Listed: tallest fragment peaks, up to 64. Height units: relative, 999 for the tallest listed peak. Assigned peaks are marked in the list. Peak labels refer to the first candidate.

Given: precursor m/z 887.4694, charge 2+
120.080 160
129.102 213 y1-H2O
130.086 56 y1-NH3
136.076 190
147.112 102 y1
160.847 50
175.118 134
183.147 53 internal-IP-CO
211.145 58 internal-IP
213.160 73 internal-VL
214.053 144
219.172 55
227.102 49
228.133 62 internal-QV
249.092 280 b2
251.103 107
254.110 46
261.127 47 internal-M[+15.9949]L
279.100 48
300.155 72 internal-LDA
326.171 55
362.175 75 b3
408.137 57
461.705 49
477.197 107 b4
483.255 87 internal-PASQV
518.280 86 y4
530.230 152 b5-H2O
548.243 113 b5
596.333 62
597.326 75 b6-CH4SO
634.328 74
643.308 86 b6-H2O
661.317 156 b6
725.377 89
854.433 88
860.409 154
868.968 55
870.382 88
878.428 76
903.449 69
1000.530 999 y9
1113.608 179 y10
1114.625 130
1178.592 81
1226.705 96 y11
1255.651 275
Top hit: TM[+15.9949]LDALIPASQVLEEK [99%]
PTMs: oxidation on M2; Mass error: +0.7 ppm; Intensity explained: 58%; Measured neutral mass: 1772.924 Da

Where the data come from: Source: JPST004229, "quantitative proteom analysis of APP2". The sample analysed here came from Arabidopsis thaliana. Proteolysis was carried out with trypsin. Spectra from Orbitrap Exploris 480, fragmentation method HCD.